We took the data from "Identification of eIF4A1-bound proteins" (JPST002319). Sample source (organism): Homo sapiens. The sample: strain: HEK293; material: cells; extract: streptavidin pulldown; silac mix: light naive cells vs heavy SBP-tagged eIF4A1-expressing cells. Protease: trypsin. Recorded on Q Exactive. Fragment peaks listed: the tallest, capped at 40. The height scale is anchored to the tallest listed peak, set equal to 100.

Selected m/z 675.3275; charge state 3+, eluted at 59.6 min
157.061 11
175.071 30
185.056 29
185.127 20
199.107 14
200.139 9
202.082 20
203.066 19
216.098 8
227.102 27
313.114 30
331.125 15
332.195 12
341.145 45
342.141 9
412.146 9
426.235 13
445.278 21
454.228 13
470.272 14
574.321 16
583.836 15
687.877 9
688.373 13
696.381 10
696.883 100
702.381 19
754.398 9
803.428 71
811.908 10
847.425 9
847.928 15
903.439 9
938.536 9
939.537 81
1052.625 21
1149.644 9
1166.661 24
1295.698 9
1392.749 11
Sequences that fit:
- DSQADDPENIK[Label:13C(6)15N(2)]TQELFR[Label:13C(6)15N(4)] - almost certain, 99%
Monoisotopic mass: 2022.9613 Da; Error: -0.3 ppm; Bonds covered: 15 of 16; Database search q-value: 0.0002; Protein's organism: Homo sapiens; Observed mass: 2022.961 Da; Residues whose order the peaks leave open: D1-S2
Peak assignments: 175.071 -> a2 | 185.056 -> b2-H2O | 185.127 -> y1 | 199.107 -> PE-CO internal | 203.066 -> b2 | 216.098 -> SQ internal | 227.102 -> PE internal | 313.114 -> b3-H2O | 331.125 -> b3 | 332.195 -> y2 | 341.145 -> PEN internal | 445.278 -> y3 | 454.228 -> PENI internal | 470.272 -> y7++ | 574.321 -> y4 | 583.836 -> y9++ | 687.877 -> y11-H2O++ | 688.373 -> y11-NH3++ | 696.883 -> y11++ | 702.381 -> y5 | 754.398 -> y12++ | 803.428 -> y6 | 811.908 -> y13++ | 847.425 -> y14++ | 847.928 -> y14++ isotope | 939.537 -> y7 | 1052.625 -> y8 | 1149.644 -> y9-NH3 | 1166.661 -> y9 | 1295.698 -> y10 | 1392.749 -> y11